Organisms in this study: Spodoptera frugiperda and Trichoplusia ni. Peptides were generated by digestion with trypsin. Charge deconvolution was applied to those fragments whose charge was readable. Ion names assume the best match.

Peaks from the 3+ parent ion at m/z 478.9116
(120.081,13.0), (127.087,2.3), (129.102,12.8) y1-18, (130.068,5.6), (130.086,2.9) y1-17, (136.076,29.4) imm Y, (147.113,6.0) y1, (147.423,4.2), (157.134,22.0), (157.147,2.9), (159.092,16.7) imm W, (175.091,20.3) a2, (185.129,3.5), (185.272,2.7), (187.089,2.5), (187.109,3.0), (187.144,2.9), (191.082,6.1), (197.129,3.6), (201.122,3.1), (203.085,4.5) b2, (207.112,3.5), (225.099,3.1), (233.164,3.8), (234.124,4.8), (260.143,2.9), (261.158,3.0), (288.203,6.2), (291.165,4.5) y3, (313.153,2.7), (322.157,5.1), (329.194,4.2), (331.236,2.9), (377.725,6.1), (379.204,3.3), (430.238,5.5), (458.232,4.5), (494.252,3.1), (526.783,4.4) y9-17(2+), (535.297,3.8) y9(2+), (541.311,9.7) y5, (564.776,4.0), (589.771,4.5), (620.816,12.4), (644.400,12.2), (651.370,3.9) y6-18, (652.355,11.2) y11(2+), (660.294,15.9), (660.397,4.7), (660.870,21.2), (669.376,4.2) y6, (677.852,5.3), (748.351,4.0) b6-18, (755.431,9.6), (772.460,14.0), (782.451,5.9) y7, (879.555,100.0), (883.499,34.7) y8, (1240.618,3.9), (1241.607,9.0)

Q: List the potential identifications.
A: {"MAYWTIQHIGSK": "99%"}

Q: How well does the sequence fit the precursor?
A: The m/z should be 478.9115 in theory, so the error is +0.3 ppm.

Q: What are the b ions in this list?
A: b2.

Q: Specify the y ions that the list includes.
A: y1, y3, y5, y6, y7, y8, y9 and y11.

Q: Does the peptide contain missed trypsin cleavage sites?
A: Zero.